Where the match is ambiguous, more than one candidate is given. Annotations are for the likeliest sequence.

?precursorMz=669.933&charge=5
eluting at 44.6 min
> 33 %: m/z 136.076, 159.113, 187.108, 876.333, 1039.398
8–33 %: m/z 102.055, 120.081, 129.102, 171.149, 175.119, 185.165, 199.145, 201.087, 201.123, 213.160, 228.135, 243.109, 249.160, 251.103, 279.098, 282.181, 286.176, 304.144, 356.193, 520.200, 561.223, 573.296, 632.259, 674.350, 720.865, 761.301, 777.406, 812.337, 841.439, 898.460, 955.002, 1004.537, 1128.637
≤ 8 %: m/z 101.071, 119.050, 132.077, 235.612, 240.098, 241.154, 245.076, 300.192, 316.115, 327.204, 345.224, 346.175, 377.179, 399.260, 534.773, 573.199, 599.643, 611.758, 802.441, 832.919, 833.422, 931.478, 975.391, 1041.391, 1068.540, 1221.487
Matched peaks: 101.071 immonium Q, 102.055 immonium E, 136.076 immonium Y, 159.113 internal SV-CO, 171.149 internal VV-CO, 175.119 y1+, 185.165 internal VL-CO, 187.108 internal SV, 199.145 internal VV, 201.087 internal AE, 201.123 internal LS, 213.160 internal VL, 228.135 internal LN, 243.109 internal NQ, 245.076 internal ED, 251.103 internal DY-CO, 279.098 internal DY, 282.181 internal LSV-H2O, 286.176 internal SVV, 300.192 internal LSV, 304.144 b2+, 316.115 internal AED, 327.204 internal VLN, 356.193 internal LNQ, 377.179 y3+, 399.260 internal LSVV, 520.200 b8++, 534.773 y9++, 561.223 b4+, 573.199 internal PC(cam)AED, 573.296 y5+, 632.259 b5+, 674.350 y6+, 720.865 y12++, 761.301 b6+, 777.406 y13++, 802.441 y7+, 812.337 b7-CH4SO+, 832.919 y14-NH3++, 833.422 y14-NH3++ 13C, 841.439 y14++, 876.333 b7+, 898.460 y15++, 931.478 y8+, 955.002 y16++, 975.391 b8-CH4SO+, 1004.537 y17++, 1039.398 b8+, 1068.540 y9+, 1221.487 b10-H2O+
What it could be:
#1 RM(ox)PC(cam)AEDYLSVVLNQLC(cam)VLHEKTPVSDR [very strong, 99%]
PTMs: oxidation on M2, carbamidomethylation on C4 and carbamidomethylation on C17
Formula: C142H233N41O46S3
Theoretical neutral mass: 3344.6316 Da
Explained intensity: 89%
Protein match: Albumin (ALB, P02768)
Measured neutral mass: 3344.629 Da

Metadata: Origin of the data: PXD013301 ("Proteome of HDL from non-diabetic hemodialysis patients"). The sample originates from Homo sapiens. Experimental condition: material: HDL from plasma; clinical group: hemodialysis, non-diabetic. Protease used: trypsin. The data come from Q Exactive.